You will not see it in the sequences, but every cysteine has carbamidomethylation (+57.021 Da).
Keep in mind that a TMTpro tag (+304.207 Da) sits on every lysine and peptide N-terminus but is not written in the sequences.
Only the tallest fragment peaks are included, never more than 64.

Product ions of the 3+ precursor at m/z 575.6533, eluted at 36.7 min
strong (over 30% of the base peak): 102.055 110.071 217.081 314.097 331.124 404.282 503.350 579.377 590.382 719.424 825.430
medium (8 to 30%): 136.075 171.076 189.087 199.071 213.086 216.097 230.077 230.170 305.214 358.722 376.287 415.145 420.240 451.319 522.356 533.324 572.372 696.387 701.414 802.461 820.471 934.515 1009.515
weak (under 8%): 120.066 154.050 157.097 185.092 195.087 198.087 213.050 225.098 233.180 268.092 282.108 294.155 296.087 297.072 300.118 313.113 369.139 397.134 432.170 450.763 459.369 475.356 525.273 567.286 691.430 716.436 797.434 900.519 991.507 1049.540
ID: DLYEPSHGAK
ID confidence: 99%
Not ruled out: none close
Modified residues: only the fixed ones; Molecular formula: C65[13C]14H123N15[15N]4O23; Explained intensity: 37%; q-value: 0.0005; Order not shown by the fragments: P5-S6
Peaks accounted for: 102.055 Imm-E, 110.071 Imm-H, 136.075 Imm-Y, 305.214 tag ion, 358.722 y4 2+, 420.240 b1, 450.763 y6 2+, 451.319 y1, 522.356 y2, 533.324 b2, 579.377 y3, 696.387 b3, 716.436 y4, 797.434 a4, 825.430 b4, 900.519 y6, 991.507 b6-H2O, 1009.515 b6

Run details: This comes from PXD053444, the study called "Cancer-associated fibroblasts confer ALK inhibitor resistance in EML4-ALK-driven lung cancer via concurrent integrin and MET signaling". Sample organism: Homo sapiens. Recorded for this sample: run type: fraction series; extract: whole proteome (no phospho-enrichment); tmt channels: vehicle (DMSO) or ALK inhibitor (AL1), monoculture or coculture with fibroblasts, 4 replicates each; fraction: 11. Protein cleavage by trypsin. These are HCD spectra acquired on Q Exactive.